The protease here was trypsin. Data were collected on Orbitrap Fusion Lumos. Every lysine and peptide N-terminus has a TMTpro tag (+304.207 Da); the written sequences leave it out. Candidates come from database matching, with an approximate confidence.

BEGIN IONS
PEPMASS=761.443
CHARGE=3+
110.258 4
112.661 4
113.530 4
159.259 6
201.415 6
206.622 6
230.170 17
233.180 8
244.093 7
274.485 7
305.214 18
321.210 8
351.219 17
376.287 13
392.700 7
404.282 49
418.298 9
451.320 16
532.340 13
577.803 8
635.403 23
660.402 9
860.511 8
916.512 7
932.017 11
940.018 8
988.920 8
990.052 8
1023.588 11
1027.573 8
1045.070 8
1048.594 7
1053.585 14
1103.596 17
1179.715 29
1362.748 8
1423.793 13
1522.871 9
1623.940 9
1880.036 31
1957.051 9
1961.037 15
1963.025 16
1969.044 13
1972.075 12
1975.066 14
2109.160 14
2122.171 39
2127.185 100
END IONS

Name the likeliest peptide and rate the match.
VQQTVQDLFGRAPSK
Probability: 99%
Lower-ranked matches: -

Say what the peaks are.
intact tag at 305.214, a1 at 376.287, b1 at 404.282, y1 at 451.320, b2 at 532.340, y3 at 635.403, b3 at 660.402, b5 at 860.511, y14++ at 940.018, b7 at 1103.596, y8 at 1179.715

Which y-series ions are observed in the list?
y1, y3, y8 and y14.

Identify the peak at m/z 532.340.
That's b2 at m/z 532.340, in other words the first 2 residues (VQ), charge 1+.

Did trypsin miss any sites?
1; cleavage was missed after R11.

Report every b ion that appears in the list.
b1, b2, b3, b5 and b7.